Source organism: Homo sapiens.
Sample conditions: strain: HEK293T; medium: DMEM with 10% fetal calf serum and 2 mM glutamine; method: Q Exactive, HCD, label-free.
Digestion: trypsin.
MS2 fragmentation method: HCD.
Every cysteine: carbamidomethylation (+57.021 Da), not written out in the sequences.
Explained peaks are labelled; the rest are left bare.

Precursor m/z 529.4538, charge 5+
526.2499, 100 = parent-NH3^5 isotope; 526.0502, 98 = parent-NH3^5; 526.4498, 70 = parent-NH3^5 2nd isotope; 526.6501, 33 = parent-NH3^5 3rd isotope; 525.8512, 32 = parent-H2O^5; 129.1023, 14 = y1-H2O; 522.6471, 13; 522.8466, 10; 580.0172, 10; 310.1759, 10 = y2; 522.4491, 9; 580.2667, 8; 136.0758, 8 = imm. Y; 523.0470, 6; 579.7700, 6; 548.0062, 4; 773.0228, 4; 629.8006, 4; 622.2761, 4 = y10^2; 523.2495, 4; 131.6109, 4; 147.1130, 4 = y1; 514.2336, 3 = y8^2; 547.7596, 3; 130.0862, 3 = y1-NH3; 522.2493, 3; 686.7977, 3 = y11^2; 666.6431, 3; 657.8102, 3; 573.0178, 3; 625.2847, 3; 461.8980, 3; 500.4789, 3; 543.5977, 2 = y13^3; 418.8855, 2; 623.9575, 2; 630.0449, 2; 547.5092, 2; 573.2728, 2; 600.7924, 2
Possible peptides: {"QDKEKQEEKKESETSREDEYK": "good"}
Formula: C108H175N31O46; Monoisotopic mass: 2642.2307 Da; Share of listed intensity explained: 76%; Bond coverage: 6 of 20; Precursor neutral mass: 2642.233 Da